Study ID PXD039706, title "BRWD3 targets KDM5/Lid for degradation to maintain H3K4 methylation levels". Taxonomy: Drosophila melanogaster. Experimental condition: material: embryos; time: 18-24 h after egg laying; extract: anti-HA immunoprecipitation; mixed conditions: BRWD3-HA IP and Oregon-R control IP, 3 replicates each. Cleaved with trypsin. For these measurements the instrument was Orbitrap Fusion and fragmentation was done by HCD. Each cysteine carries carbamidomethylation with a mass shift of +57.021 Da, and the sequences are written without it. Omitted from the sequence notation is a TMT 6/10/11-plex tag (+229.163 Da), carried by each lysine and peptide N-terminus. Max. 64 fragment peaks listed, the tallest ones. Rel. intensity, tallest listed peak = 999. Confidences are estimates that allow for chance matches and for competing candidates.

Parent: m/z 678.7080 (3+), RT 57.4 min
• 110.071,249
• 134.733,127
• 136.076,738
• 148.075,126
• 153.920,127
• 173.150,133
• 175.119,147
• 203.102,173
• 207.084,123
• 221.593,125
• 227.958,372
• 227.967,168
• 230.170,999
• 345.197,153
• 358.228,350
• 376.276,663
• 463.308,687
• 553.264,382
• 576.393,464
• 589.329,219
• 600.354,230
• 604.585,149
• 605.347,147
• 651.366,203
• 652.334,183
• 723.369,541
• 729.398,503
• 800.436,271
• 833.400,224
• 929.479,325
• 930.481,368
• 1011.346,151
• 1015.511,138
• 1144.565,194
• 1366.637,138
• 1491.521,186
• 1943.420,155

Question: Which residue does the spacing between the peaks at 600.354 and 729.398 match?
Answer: gap=129.044; residue=glutamate (E); residue mass=129.043

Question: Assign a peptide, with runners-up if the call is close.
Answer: QLEEAESQVSQLSK
Estimated probability: 0.99
Also possible: nothing close

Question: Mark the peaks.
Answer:
- 376.276: y1
- 463.308: y2
- 576.393: y3
- 358.228: b1
- 600.354: b3
- 729.398: b4
- 800.436: b5
- 929.479: b6
- 1144.565: b8
- 230.170: intact tag
- 930.481: b6 isotope

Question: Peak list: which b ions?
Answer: b1, b3, b4, b5, b6 and b8.

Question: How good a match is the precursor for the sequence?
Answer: Expected m/z 678.7088; deviation -1.2 ppm.

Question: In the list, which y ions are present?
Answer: y1, y2 and y3.